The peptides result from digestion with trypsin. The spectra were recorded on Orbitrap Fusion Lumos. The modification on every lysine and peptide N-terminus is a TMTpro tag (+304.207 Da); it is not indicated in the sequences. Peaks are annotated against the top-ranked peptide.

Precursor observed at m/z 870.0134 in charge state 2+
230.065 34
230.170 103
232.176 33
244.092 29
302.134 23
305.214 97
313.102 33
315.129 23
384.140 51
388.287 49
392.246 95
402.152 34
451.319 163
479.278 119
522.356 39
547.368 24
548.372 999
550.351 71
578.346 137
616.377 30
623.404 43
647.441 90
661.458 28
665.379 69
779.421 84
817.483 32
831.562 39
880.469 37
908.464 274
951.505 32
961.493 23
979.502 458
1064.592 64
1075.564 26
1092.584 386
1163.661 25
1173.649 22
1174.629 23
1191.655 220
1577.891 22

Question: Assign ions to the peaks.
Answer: 451.319 = y(1) +K, 548.372 = y(2) +P, 647.441 = y(3) +V, 831.562 = y(5) +AL, 392.246 = b(1) +S, 479.278 = b(2) +S, 578.346 = b(3) +V, 665.379 = b(4) +S, 779.421 = b(5) +N, 908.464 = b(6) +E, 979.502 = b(7) +A, 1092.584 = b(8) +L, 1191.655 = b(9) +V, 961.493 = b(7)-H2O, 1075.564 = b(8)-NH3, 1173.649 = b(9)-H2O, 1174.629 = b(9)-NH3, 550.351 = a(3), 880.469 = a(6), 951.505 = a(7), 1064.592 = a(8), 1163.661 = a(9), 244.092 = int NE, 315.129 = int NEA, 305.214 = whole tag

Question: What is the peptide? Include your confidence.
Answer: SSVSNEALVPK
Probability: 0.99

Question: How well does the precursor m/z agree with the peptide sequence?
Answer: Computed m/z 870.0134, giving 0.0 ppm error.